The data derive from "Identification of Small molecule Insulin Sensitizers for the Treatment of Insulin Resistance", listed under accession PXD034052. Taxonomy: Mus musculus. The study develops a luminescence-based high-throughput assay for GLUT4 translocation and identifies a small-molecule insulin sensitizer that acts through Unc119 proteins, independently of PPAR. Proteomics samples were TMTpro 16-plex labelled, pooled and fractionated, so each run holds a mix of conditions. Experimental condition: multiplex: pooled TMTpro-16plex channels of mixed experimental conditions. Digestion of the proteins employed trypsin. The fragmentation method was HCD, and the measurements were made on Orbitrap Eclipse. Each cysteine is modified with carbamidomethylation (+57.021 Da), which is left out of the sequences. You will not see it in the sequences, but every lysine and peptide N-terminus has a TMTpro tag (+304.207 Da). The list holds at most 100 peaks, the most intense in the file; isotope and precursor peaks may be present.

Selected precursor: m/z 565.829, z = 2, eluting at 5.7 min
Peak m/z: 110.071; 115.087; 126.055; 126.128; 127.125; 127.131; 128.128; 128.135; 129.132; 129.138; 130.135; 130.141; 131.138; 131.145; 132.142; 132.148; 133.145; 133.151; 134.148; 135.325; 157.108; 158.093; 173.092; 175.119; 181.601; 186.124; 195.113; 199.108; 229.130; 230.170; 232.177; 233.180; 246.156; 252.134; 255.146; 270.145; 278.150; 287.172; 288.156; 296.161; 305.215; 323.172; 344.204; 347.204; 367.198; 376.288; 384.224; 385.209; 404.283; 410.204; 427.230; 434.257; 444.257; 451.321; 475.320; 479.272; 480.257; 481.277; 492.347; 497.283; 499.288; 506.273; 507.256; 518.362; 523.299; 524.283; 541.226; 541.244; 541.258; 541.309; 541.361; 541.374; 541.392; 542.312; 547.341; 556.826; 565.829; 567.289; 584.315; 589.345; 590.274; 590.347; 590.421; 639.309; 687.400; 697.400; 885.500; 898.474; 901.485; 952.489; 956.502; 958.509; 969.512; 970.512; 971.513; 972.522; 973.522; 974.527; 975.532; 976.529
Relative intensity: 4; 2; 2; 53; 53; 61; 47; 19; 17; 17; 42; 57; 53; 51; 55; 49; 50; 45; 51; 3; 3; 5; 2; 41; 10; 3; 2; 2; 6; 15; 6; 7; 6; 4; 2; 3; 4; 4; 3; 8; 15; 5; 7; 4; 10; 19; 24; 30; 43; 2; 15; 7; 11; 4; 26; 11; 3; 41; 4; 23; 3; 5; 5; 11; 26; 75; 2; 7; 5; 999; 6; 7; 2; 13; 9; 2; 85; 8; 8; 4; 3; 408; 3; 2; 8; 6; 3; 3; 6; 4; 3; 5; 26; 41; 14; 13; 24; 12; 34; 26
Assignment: VADPPTAR (0.99)
Elemental formula: C43[13C]7H84N12[15N]2O15
Calculated mass: 1129.6416 Da
Explained intensity: 83%
Cleavages seen: 7 of 7
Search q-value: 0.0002
Protein: Neutral alpha-glucosidase AB (Ganab, Q8BHN3)
Neutral mass: 1129.643 Da
Peptide ends: one end was not made by the enzyme
Fragment matches:
ion	m/z
y1	175.12
y2	246.16
y3	347.20
y4	444.26
y5	541.31
b1	404.28
b2	475.32
b3	590.35
b4	687.40
b6	885.50
y1-H2O	157.11
y1-NH3	158.09
y2-NH3	229.13
y4-NH3	427.23
y5-H2O	523.30
y5-NH3	524.28
y6-NH3	639.31
a1	376.29
precursor-H2O^2	556.83
precursor^2	565.83
int TA	173.09
int PP	195.11
int PT	199.11
int PTA-H2O	252.13
int PTA	270.15
int PPT-H2O	278.15
int PPT	296.16
int PPTA	367.20
tag ion	305.22
tag reporter	126.13
tag reporter	127.13
tag reporter	127.13
tag reporter	128.13
tag reporter	128.14
tag reporter	129.13
tag reporter	129.14
tag reporter	130.14
tag reporter	130.14
tag reporter	131.14
tag reporter	131.15
tag reporter	132.14
tag reporter	132.15
tag reporter	133.15
tag reporter	133.15
tag reporter	134.15